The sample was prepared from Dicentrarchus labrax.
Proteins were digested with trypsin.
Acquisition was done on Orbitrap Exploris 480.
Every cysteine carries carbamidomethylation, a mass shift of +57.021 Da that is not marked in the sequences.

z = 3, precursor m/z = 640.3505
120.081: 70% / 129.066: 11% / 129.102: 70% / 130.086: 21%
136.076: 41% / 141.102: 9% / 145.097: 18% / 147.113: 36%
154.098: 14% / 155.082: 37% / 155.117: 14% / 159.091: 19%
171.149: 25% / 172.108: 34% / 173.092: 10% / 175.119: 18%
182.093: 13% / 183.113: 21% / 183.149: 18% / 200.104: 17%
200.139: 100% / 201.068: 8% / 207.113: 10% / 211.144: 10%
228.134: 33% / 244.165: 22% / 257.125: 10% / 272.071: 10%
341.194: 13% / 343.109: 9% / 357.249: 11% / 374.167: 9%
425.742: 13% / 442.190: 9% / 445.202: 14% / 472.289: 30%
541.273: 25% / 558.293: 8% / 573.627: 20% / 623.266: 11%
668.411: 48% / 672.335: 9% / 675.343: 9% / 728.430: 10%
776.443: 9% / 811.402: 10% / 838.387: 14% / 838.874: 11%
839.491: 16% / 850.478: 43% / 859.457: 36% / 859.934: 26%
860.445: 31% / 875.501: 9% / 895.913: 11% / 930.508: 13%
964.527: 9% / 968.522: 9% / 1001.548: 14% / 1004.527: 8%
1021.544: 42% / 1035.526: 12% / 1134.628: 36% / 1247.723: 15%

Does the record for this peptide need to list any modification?
No, nothing to report.

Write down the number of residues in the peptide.
19 residues.

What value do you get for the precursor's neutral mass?
Subtract 1.00728 from the m/z and multiply the result by 3: 1918.030 Da.

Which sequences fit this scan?
NLSTNAAILGNPLVAEHGK [0.99]

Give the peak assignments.
147.113  y1
341.194  y3
541.273  y5
850.478  y8
425.742  y8++
964.527  y9
1021.544  y10
1134.628  y11
1247.723  y12
228.134  b2
672.335  b7
129.102  y1-H2O
130.086  y1-NH3
200.139  a2
257.125  internal NAA
374.167  internal STNA

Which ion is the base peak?
It is a2 at m/z 200.139: the first 2 residues (NL), charge 1+, minus CO.

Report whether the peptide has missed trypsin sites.
Zero missed sites.

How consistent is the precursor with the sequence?
The deviation from the calculated m/z of 640.3497 is +1.3 ppm.

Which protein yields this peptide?
Hemoglobin-beta (G5CUP5), residues 48 to 66 (shared; other genes: 1).